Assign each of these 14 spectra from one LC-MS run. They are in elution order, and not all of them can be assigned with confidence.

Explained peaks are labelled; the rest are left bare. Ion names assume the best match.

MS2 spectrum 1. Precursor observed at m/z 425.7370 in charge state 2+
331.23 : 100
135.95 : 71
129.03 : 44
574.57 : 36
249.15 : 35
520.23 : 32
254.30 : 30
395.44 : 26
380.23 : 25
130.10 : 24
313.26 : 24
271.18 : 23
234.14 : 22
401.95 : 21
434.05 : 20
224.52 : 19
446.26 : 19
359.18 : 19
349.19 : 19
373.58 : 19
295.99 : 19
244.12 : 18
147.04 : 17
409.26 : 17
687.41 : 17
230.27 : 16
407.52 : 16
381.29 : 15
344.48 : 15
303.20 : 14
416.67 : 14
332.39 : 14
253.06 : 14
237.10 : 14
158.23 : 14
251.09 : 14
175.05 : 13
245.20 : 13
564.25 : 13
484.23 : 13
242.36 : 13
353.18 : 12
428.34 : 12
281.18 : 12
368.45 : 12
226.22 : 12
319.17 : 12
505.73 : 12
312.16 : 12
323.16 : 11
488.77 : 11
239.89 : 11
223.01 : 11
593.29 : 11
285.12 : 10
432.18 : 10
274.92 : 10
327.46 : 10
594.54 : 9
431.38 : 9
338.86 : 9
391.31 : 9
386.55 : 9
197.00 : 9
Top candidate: not identified

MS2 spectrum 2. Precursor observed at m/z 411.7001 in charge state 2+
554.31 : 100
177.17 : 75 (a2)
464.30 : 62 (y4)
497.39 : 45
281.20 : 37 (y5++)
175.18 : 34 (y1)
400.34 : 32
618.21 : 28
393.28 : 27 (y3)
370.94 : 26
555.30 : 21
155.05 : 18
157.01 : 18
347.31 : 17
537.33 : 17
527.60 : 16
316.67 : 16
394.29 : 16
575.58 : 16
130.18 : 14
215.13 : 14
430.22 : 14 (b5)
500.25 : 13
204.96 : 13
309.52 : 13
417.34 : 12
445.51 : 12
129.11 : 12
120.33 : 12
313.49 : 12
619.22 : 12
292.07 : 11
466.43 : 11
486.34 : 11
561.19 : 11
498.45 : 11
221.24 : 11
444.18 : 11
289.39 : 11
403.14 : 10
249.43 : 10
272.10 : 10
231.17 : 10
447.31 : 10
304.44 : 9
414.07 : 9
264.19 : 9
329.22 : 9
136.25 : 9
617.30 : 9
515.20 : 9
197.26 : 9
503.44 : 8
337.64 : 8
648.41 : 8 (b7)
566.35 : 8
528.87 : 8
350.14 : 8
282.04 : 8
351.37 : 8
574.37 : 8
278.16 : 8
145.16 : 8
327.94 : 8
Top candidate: GFGPAM(ox)AR
Confidence: 60%
Other candidates: none

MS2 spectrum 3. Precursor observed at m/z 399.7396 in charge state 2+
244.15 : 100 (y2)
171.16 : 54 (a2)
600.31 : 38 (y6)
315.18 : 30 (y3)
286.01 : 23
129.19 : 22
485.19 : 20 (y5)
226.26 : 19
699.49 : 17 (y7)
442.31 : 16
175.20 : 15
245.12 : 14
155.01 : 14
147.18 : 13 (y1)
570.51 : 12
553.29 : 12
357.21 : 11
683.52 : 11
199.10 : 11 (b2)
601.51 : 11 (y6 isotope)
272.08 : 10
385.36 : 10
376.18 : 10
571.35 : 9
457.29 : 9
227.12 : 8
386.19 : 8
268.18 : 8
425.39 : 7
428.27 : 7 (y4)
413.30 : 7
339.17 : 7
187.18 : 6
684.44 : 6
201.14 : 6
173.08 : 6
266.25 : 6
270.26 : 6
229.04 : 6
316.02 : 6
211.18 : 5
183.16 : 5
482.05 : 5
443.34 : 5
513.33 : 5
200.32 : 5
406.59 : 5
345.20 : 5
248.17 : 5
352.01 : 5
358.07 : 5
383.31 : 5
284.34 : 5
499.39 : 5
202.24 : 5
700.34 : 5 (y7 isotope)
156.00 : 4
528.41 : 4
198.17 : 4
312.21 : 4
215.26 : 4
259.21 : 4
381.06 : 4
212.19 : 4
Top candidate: VVDGLAPK
Confidence: 99%
Other candidates: none
Modified residues: none
Error: -0.1 ppm
Intensity explained: 42%
Bond coverage: 7 of 7
Residues the ladder does not order: none

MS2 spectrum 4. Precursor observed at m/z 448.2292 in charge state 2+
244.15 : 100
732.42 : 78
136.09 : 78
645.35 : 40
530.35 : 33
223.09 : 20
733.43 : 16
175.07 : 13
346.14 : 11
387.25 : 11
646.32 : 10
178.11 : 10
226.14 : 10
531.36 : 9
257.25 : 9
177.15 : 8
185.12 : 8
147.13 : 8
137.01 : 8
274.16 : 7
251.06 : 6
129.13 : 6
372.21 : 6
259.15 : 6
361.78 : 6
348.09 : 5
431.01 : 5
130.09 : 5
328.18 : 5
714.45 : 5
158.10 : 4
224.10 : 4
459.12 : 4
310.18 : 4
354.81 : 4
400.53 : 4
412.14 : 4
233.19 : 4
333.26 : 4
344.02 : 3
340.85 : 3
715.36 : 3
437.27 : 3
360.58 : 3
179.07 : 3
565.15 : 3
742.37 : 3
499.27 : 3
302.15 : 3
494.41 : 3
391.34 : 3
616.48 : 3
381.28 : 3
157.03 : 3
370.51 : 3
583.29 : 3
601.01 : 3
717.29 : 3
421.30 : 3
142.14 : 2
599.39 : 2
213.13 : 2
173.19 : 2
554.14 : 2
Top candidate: unidentified

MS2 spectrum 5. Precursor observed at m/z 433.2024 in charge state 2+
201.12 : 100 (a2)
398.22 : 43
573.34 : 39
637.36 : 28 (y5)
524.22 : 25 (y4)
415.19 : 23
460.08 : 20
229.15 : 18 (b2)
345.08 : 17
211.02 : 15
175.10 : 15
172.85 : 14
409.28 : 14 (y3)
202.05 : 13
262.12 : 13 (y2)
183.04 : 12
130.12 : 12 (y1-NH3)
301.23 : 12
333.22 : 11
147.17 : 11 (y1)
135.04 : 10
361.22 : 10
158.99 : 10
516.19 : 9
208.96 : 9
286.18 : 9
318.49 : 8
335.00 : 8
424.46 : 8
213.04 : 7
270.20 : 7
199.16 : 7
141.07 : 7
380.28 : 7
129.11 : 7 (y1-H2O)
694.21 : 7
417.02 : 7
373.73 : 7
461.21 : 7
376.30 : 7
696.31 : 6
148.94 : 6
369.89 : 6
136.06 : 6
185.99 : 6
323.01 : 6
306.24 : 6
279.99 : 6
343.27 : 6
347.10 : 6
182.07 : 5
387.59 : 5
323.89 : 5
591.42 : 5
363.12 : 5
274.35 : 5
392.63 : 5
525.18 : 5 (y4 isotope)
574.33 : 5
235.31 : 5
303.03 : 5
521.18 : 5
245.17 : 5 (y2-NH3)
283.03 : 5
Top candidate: DLLDM(ox)DK
Confidence: 90%
Other candidates: none
Modified residues: oxidation on M5
Error: +0.4 ppm
Intensity explained: 32%
Bond coverage: 5 of 6
Residues the ladder does not order: D1-L2

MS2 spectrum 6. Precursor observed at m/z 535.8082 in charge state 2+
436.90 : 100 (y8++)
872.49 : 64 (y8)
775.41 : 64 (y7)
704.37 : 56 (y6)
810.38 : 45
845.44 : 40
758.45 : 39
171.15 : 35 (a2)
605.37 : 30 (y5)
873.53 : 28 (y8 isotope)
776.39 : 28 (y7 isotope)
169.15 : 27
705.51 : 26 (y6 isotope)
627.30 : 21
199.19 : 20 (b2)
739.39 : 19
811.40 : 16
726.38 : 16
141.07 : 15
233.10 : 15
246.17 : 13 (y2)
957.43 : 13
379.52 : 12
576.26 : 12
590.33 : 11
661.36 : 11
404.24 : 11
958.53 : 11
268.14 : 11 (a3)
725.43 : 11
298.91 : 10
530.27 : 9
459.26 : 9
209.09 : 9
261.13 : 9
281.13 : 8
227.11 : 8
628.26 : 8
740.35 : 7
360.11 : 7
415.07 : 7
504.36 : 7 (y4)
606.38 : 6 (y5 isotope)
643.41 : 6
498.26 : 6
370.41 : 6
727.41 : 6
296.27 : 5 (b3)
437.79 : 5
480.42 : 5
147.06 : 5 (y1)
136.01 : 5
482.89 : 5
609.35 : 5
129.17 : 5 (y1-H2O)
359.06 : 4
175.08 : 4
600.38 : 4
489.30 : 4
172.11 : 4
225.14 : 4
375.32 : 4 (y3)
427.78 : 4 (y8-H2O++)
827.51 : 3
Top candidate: VVPAVTEEVK
Confidence: 99%
Other candidates: none
Modified residues: none
Error: -0.1 ppm
Intensity explained: 50%
Bond coverage: 8 of 9
Residues the ladder does not order: none

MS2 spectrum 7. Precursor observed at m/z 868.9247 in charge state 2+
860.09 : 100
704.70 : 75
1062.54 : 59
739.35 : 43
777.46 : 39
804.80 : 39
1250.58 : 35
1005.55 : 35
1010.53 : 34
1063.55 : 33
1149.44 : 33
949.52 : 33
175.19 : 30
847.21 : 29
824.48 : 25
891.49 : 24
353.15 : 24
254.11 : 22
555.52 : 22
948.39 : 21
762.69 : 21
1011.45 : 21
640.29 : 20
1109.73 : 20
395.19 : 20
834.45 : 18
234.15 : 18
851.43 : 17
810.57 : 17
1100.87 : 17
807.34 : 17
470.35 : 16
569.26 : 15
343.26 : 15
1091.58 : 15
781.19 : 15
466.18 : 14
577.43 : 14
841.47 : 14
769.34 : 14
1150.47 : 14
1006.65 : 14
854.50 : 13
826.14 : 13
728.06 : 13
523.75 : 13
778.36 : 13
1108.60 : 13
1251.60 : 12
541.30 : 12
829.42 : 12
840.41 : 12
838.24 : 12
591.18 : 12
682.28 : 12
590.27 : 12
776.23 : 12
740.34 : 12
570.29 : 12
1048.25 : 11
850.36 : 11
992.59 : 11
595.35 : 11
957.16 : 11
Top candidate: no reliable match

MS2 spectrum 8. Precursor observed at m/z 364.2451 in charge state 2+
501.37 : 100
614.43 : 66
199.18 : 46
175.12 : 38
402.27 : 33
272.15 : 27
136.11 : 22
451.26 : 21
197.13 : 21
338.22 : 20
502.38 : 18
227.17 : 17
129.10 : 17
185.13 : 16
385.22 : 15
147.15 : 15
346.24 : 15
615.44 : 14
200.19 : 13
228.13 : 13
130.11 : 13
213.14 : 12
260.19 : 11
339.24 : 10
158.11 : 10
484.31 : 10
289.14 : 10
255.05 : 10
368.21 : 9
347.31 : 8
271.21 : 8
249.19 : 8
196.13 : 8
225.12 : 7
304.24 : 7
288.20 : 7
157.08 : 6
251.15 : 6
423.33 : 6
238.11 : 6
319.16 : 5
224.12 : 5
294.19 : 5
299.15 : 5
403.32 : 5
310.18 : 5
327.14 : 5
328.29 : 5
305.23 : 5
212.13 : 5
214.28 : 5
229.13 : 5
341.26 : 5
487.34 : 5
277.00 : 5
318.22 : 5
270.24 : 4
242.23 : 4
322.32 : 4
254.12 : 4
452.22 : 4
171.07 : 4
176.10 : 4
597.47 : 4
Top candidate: unassigned

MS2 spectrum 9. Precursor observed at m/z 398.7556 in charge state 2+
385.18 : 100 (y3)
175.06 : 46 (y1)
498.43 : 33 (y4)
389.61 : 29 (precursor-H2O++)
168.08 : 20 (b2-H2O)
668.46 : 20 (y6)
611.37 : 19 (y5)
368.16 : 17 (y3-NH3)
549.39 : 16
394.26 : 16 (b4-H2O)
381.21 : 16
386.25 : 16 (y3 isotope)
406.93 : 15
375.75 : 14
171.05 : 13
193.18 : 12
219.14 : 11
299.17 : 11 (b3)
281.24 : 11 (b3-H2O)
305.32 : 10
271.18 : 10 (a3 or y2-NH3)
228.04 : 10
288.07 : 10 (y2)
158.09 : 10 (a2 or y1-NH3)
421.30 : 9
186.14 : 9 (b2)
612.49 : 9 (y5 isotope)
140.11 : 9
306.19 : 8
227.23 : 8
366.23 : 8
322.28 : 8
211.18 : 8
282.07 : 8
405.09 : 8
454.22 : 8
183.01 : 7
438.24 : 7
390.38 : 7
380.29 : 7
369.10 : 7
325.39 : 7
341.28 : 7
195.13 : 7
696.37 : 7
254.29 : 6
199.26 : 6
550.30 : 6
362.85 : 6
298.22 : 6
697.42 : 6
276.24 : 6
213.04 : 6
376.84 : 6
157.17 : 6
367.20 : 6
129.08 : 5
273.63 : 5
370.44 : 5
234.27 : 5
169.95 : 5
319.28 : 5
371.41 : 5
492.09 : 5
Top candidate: QGLIPLR
Confidence: 95%
Other candidates: none
Modified residues: none
Error: -0.0 ppm
Intensity explained: 51%
Bond coverage: 6 of 6
Residues the ladder does not order: none

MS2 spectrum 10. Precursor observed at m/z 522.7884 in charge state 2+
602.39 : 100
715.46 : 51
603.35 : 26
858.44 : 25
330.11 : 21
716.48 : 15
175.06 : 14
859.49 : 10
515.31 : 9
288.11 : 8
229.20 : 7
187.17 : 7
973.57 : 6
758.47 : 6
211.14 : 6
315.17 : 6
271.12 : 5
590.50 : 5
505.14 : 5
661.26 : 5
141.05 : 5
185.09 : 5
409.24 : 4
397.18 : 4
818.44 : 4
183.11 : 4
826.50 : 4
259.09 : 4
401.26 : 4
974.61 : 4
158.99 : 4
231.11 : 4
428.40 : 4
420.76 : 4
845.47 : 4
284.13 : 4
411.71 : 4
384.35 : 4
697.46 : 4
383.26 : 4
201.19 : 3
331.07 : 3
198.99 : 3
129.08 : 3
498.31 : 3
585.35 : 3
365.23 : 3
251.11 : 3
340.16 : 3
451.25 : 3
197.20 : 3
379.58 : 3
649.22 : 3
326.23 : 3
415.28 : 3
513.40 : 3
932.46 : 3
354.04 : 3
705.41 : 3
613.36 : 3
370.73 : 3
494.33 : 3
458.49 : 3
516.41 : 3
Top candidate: no reliable match

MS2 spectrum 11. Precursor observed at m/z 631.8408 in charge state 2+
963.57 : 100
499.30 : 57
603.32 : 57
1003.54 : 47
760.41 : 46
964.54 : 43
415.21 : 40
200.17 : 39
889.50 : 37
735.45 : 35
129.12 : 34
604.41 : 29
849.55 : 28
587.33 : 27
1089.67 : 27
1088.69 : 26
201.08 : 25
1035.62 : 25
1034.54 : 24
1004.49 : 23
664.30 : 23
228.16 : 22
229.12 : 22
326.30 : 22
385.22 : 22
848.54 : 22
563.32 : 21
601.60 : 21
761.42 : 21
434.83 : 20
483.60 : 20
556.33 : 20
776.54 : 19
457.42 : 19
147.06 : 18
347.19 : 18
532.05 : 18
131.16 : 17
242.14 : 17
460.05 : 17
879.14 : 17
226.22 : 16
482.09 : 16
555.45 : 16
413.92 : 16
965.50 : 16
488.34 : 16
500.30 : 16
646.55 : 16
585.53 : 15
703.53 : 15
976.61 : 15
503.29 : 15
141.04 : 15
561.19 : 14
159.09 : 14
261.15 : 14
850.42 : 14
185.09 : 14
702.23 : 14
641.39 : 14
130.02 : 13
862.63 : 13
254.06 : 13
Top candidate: unknown

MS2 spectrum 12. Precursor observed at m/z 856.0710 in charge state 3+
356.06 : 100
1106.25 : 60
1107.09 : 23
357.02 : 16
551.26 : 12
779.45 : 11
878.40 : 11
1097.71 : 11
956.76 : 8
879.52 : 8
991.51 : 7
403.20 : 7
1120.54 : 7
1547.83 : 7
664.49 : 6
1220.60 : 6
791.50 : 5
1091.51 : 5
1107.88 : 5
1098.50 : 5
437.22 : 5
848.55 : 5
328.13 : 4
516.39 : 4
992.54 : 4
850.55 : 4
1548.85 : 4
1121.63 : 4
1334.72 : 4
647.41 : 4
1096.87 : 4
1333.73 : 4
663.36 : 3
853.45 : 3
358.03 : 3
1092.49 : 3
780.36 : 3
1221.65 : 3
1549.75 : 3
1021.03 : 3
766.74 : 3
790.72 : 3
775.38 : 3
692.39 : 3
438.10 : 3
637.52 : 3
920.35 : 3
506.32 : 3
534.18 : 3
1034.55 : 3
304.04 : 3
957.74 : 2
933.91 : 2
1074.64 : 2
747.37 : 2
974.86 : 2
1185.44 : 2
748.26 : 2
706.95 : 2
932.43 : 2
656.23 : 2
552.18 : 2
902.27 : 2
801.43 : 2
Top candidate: unassigned

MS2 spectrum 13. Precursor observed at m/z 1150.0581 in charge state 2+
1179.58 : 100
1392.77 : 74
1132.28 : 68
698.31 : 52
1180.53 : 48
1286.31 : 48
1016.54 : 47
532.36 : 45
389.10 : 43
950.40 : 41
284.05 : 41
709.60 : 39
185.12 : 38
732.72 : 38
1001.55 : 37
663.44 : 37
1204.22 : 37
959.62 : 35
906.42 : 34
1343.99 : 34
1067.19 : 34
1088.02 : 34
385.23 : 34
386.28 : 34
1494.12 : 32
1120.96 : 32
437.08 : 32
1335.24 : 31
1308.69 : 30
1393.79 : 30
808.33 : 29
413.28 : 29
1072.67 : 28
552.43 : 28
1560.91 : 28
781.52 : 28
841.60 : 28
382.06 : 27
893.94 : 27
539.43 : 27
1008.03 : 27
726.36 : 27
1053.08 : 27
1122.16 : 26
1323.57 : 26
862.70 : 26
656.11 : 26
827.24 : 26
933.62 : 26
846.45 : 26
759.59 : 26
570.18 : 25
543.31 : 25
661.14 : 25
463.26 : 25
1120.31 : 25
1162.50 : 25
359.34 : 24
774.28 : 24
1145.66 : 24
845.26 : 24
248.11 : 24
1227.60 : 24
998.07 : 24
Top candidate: none found

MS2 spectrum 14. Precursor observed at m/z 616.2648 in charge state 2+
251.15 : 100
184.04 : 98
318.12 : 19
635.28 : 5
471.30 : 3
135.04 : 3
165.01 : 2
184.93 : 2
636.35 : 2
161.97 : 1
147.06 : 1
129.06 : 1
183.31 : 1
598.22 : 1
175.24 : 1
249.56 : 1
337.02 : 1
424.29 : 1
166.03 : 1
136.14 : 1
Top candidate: no peptide assigned

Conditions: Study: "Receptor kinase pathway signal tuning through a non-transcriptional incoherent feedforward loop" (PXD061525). The sample was taken from Arabidopsis thaliana. The study asks how CLE45 peptide signalling through the receptor kinase BAM3 regulates its downstream effector MAKR5 in Arabidopsis vascular development. MAKR5-GFP was immunoprecipitated from wild-type or bam3-2 backgrounds after mock or CLE45 treatment in three experiments (roots, seedlings, VISUAL-assay cotyledons). Interactors and MAKR5 phosphorylation were analysed by LC-MS/MS. enzyme=trypsin. Note that the instrument was Orbitrap Fusion. The fragment scans are low resolution (about ±0.5 m/z).